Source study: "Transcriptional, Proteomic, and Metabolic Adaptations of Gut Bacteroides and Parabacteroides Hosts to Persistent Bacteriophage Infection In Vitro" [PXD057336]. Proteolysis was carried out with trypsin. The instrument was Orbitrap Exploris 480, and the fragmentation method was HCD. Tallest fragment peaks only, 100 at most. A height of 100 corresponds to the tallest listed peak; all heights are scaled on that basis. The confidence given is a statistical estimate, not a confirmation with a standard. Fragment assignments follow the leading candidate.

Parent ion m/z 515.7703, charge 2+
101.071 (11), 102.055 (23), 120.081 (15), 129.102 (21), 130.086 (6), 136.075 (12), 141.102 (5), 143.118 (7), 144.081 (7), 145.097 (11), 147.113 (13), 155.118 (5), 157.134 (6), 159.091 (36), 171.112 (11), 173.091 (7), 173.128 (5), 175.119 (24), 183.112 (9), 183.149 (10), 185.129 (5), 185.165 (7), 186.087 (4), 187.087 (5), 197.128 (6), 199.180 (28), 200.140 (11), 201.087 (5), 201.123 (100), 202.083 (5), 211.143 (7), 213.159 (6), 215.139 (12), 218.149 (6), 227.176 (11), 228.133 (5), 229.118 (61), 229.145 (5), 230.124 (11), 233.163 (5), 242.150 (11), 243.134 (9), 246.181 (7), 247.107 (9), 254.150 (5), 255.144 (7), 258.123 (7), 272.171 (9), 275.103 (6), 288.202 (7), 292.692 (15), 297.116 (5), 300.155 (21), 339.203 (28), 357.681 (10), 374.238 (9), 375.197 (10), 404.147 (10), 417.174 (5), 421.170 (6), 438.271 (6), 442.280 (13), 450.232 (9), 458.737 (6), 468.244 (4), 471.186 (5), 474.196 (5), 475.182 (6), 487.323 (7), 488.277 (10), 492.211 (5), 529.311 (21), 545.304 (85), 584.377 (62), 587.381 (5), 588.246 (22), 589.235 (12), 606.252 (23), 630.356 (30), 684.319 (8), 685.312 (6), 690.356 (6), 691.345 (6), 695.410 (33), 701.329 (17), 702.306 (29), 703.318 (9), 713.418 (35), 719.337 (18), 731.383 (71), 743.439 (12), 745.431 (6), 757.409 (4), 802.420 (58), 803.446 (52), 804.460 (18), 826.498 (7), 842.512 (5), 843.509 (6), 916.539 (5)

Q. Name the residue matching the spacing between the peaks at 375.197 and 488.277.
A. The residue matching the gap of 113.080 is leucine or isoleucine (L/I), residue mass 113.084.

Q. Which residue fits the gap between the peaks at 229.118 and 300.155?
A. The two peaks differ by 71.037; this matches alanine (A), residue mass 71.037.

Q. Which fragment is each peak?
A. y1+ +R = 175.119, y3+ +AE = 375.197, y4+ +L = 488.277, y5+ +G = 545.304, y6+ +W = 731.383, y7+ +A = 802.420, b2+ +DL = 229.118, b3+ +A = 300.155, y6-NH3++ = 357.681, a2+ = 201.123, internal GLA = 242.150, imm E = 102.055, imm W = 159.091

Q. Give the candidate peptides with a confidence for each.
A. DLAWGLAER
P(correct): 99%
Alternatives: none
Apparently also in the isolation window: QYEANIIEPLQVK (3+), giving y1+ = 147.113, y2+ = 246.181, y3+ = 374.238, b3+ = 421.170, y4+ = 487.323, b4+ = 492.211, y5+ = 584.377, b5+ = 606.252, y6+ = 713.418, b6+ = 719.337, y7+ = 826.498